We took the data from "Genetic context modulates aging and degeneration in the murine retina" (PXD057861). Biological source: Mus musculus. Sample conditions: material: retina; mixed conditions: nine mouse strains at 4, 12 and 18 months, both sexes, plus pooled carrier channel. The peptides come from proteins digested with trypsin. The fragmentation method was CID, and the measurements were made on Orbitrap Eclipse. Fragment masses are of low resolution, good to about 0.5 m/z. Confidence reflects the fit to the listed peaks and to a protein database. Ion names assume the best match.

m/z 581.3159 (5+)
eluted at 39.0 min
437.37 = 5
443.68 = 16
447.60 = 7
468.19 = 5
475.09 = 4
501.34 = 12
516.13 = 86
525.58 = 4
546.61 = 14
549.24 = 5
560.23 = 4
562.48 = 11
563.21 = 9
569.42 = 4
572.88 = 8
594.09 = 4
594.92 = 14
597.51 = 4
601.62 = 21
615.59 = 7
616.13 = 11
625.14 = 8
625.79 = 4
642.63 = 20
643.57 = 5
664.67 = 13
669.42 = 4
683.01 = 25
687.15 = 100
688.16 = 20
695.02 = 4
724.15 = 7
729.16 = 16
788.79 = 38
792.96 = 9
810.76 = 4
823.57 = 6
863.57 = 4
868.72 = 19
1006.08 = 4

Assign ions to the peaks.
501.34 -> y4, 516.13 -> y6(2+), 562.48 -> b5(2+), 625.14 -> b10(3+), 642.63 -> b6(2+), 664.67 -> y8(2+), 729.16 -> y9(2+), 788.79 -> b8(2+), 868.72 -> b9(2+)

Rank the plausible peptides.
[+304.2071]-K[+304.2071]GVTEC[+57.0215]YEC[+57.0215]HPK[+304.2071]PTQR, probability 99%

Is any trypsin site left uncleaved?
Cleavage was missed after K1, for a total of 1.

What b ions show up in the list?
b5, b6, b8, b9 and b10.

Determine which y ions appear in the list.
y4, y6, y8 and y9.

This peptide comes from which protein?
SUMO-activating enzyme subunit 2 (Uba2, Q9Z1F9), residues 153 to 168.